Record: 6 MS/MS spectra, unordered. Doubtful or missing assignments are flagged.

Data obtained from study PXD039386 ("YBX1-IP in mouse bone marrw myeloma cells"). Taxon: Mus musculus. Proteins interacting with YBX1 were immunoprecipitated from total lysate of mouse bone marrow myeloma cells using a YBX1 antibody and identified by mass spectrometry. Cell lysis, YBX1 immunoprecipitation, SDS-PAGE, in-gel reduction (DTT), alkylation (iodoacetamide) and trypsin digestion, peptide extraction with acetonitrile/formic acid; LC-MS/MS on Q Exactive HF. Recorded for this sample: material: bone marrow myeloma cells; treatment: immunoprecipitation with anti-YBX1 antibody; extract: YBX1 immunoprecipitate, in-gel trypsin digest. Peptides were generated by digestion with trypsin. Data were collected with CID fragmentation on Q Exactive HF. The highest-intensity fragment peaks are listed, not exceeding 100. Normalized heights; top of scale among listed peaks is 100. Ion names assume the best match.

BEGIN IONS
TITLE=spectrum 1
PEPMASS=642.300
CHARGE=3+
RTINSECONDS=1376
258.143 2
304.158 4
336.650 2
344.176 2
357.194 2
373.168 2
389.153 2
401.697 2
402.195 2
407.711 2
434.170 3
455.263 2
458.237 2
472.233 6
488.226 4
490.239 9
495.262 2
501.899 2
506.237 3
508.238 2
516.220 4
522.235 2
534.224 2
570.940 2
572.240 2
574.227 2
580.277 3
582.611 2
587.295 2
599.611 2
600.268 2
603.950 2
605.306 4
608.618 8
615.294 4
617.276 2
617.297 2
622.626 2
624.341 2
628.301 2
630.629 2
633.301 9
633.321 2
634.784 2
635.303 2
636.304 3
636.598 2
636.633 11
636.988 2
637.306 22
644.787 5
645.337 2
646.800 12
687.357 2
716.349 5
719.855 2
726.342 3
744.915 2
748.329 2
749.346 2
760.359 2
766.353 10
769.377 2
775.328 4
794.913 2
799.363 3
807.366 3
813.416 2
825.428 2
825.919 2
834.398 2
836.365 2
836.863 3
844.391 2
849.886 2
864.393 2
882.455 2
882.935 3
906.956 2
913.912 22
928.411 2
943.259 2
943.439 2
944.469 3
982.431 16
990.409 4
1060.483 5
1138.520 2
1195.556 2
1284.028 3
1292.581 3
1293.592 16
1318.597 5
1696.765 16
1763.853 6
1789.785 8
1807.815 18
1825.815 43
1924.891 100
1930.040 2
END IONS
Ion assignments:
m/z 1825.815: y16
m/z 637.306: y4
m/z 1807.815: y16-H2O
m/z 1696.765: y15
m/z 982.431: y7
m/z 646.800: y11^2
m/z 636.633: p-NH3^3
m/z 766.353: y5
m/z 490.239: y3
m/z 633.301: b6
m/z 472.233: b10^2
m/z 644.787: b13^2
m/z 605.306: a6
m/z 615.294: b6-H2O
m/z 304.158: y2
m/z 636.304: p-H2O^3
m/z 807.366: y14^2
m/z 580.277: b12^2
m/z 1292.581: y11
m/z 844.391: b9
m/z 1138.520: y9
m/z 373.168: GVSE internal
m/z 1195.556: y10
m/z 748.329: y5-H2O
m/z 769.377: b8-H2O
Matches:
- VET(-h2o)PSHPGGVSEEFWER (0.65)
- VE(-h2o)TPSHPGGVSEEFWER (0.20)
Too few site-determining ions to place the modification firmly.

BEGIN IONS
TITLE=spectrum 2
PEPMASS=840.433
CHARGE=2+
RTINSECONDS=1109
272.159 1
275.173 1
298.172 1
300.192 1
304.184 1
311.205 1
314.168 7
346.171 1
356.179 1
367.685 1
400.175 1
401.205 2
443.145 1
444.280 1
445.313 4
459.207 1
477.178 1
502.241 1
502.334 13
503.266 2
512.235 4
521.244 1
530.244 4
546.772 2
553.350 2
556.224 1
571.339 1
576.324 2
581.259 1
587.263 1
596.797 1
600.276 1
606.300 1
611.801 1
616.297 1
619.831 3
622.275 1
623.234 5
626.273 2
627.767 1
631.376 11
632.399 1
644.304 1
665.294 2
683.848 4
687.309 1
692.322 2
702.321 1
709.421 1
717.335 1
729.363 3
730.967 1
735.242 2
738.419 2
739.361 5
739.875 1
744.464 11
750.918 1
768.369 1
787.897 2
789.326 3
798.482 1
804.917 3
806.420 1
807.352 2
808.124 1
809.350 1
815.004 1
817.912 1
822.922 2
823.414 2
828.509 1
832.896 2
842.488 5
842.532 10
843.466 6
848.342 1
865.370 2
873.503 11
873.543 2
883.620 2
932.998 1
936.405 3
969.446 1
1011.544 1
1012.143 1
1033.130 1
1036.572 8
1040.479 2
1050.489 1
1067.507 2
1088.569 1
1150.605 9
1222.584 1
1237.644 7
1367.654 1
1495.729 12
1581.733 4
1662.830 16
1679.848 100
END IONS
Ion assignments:
m/z 1679.848: p
m/z 502.334: y4
m/z 1495.729: y12
m/z 631.376: y5
m/z 873.503: y7
m/z 744.464: y6
m/z 1150.605: y9
m/z 1036.572: y8
m/z 314.168: b3
m/z 1237.644: y10
m/z 739.361: y12-H2O^2
m/z 512.235: b5-H2O
m/z 530.244: b5
m/z 683.848: y11^2
m/z 445.313: y3
m/z 804.917: y13^2
m/z 936.405: b8
m/z 807.352: b7
m/z 626.273: b6-H2O
m/z 459.207: LEES internal
m/z 702.321: b12-NH3^2
Matches:
- ALEESNYELEGK(cam)IK (0.60)
- ALEESNYELEGKIK(cam) (0.10)
Too few site-determining ions to place the modification firmly.

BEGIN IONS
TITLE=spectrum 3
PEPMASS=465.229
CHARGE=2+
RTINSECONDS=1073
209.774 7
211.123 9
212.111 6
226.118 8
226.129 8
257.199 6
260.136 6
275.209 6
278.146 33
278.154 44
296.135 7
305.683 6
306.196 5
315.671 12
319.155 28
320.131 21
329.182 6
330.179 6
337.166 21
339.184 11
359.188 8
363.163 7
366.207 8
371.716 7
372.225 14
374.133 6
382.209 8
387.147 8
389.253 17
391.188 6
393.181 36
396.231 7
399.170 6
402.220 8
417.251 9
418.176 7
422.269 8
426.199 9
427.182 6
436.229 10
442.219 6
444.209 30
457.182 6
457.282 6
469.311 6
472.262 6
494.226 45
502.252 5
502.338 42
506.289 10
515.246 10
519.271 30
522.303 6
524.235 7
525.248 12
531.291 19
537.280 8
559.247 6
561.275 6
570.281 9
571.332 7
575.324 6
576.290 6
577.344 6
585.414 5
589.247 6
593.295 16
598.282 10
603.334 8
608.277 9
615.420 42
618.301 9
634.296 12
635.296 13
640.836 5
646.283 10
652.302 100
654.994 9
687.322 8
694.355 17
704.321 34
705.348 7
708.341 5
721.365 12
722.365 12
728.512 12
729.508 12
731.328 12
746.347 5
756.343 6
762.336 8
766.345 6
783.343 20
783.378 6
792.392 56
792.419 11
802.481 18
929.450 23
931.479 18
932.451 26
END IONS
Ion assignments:
m/z 652.302: b6
m/z 792.392: y7
m/z 494.226: y4
m/z 278.154: y2
m/z 393.181: y3
m/z 704.321: y6-NH3
m/z 519.271: b5-H2O
m/z 444.209: QVTD internal
m/z 319.155: b3-H2O
m/z 929.450: p
m/z 320.131: b3-NH3
m/z 337.166: b3
m/z 783.343: b7
m/z 593.295: y5
m/z 721.365: y6
m/z 634.296: b6-H2O
m/z 436.229: b4
m/z 537.280: b5
m/z 329.182: QVT internal
m/z 260.136: b5-H2O^2
Matches:
- HAQVTDMK (0.99)
Peptide ends: one end was not made by the enzyme

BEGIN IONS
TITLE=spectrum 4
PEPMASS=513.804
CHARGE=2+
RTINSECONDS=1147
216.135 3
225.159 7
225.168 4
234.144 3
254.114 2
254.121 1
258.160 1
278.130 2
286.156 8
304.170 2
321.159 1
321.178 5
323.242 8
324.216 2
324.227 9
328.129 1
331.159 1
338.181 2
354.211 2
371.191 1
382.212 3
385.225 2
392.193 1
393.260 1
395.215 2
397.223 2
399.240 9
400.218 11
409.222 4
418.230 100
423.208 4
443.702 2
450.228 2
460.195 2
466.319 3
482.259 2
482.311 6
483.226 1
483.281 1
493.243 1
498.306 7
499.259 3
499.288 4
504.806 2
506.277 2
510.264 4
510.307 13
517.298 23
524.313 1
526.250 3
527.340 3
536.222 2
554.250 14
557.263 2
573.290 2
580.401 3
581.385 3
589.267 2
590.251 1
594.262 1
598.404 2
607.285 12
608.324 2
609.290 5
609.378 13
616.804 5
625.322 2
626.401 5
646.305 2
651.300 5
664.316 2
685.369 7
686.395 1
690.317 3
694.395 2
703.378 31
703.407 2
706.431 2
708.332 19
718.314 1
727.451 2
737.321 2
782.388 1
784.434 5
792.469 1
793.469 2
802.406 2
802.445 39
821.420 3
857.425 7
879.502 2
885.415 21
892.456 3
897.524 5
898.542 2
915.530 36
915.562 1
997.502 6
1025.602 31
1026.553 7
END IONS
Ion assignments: no ion series assigned
Matches: no reliable match

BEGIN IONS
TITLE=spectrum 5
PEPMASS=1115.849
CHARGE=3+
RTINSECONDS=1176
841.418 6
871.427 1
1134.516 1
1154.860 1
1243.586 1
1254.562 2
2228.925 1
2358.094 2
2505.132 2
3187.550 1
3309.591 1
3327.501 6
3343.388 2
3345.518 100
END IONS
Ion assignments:
m/z 3345.518: p
m/z 841.418: y8
m/z 2505.132: b23
m/z 2358.094: y22
m/z 1243.586: y23^2
Matches:
- VSEEAESQQWDTSKGDQVSQN(deam)GLPAEQGSPR (0.55)

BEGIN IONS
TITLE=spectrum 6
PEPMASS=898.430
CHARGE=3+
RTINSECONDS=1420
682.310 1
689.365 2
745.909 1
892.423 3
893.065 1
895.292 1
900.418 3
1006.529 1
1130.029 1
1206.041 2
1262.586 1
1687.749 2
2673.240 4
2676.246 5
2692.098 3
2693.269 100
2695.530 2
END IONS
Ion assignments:
m/z 892.423: p-H2O^3
m/z 689.365: b11^2
m/z 1687.749: y13
m/z 745.909: b12^2
m/z 1006.529: b8
m/z 682.310: y5
Matches:
- (cam)-LLTQHENIKNEIDNYEEDYQK (0.20)
- LLTQH(cam)ENIKNEIDNYEEDYQK (0.15)
Too few site-determining ions to place the modification firmly.